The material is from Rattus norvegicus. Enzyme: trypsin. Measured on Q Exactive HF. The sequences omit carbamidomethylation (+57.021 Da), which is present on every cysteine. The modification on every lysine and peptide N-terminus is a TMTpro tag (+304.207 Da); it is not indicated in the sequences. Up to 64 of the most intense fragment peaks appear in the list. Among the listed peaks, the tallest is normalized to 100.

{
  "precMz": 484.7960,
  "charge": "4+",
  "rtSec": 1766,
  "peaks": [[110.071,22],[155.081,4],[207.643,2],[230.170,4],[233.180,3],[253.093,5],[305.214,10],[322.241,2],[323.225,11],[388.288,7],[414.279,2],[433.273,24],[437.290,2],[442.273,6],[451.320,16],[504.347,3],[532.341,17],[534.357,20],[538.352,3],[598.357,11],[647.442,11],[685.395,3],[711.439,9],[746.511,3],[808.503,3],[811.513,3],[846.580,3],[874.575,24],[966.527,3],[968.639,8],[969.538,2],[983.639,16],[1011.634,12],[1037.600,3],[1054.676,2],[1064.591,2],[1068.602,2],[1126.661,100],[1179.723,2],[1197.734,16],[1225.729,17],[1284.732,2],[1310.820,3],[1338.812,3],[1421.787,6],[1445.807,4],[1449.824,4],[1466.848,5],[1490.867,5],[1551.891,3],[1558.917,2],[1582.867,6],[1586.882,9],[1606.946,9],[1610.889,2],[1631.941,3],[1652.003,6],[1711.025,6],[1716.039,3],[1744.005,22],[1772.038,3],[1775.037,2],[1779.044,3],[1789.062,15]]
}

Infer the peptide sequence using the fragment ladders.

The precursor has m/z 484.7960 and charge 4+, which gives a neutral mass of 1935.155 Da.

Beginning at water plus a proton (19.018), read the y ions from the C-terminus:
y1 451.320: +432.302 = K(+304.21)
y2 598.357: +147.037 = M(+15.99)
y3 711.439: +113.082 = L/I
From the final y ion to the whole peptide (MH+): 1224.72 = an unresolved gap

Start at 1.007 (a proton) and follow the b series from the N-terminus:
b1 442.273: +441.266 = H with the terminal +304.21
b2 874.575: +432.302 = K(+304.21)
b3 1011.634: +137.059 = H
b4 1126.661: +115.027 = D
b5 1225.729: +99.068 = V
b6 1338.812: +113.083 = L/I
What is left from the last b ion to MH+ less water: 579.34 = perhaps K(+304.21) + M(+15.99) (order unknown)

The peptide that matches is HKHDVIM(+15.99)K, with a calculated mass of 1935.155 Da. Telling L from I takes more than these masses.

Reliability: 99%
Annotated peaks: Imm-H at 110.071; int. HD at 253.093; intact tag at 305.214; a1 at 414.279; b1 at 442.273; y1 at 451.320; y2-64 at 534.357; y2 at 598.357; y3-64 at 647.442; int. KHD at 685.395; y3 at 711.439; y4-64 at 746.511; a2 at 846.580; b2 at 874.575; a3 at 983.639; b3 at 1011.634; b4 at 1126.661; a5 at 1197.734; b5 at 1225.729; a6 at 1310.820; b6 at 1338.812